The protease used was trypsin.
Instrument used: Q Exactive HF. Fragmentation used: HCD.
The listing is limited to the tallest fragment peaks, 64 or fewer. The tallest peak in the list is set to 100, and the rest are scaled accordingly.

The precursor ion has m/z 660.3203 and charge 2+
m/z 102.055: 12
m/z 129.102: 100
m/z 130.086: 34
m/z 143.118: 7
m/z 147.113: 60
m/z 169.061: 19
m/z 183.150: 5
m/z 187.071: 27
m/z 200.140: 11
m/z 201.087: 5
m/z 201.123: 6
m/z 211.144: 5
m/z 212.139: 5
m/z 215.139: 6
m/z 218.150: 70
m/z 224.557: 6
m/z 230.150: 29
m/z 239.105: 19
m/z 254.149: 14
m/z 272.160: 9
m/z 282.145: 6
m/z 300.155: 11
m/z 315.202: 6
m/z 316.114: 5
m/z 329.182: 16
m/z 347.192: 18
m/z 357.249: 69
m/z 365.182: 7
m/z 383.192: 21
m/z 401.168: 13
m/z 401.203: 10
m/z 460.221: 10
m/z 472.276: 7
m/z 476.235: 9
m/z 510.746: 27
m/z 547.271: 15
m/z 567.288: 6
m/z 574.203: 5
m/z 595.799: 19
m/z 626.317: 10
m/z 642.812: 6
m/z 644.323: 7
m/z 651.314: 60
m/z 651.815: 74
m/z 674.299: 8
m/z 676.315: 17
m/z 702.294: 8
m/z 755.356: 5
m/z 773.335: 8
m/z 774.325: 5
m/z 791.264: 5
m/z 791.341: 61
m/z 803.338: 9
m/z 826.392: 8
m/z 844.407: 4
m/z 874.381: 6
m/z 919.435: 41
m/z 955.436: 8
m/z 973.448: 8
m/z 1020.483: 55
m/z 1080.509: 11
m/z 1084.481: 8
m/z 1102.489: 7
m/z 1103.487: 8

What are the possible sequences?
EGITKDEAEEAK 0.99

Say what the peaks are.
{"y1+": 147.113, "y2+": 218.150, "y3+": 347.192, "y4+": 476.235, "y5+": 547.271, "y6+": 676.315, "y7+": 791.341, "y8+": 919.435, "y8++": 460.221, "y9+": 1020.483, "y9++": 510.746, "y10++": 567.288, "y11++": 595.799, "b2+": 187.071, "b3+": 300.155, "b4+": 401.203, "b6+": 644.323, "b8+": 844.407, "b9+": 973.448, "b10+": 1102.489, "y1-H2O+": 129.102, "y1-NH3+": 130.086, "y2-H2O+": 200.140, "y2-NH3+": 201.123, "y3-H2O+": 329.182, "y7-H2O+": 773.335, "b2-H2O+": 169.061, "b3-H2O+": 282.145, "b4-H2O+": 383.192, "b6-H2O+": 626.317, "b7-H2O+": 755.356, "b8-H2O+": 826.392, "b9-H2O+": 955.436, "b10-H2O+": 1084.481, "a1+": 102.055, "a3+": 272.160, "precursor-H2O++": 651.314, "int EA": 201.087, "int TK-H2O": 212.139, "int IT": 215.139, "int TK": 230.150, "int DEA": 316.114, "int AEEA": 401.168, "precursor-H2O++ isotope": 651.815, "b10+ isotope": 1103.487}

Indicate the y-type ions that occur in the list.
y1, y2, y3, y4, y5, y6, y7, y8, y9, y10 and y11.

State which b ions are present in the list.
b2, b3, b4, b6, b8, b9 and b10.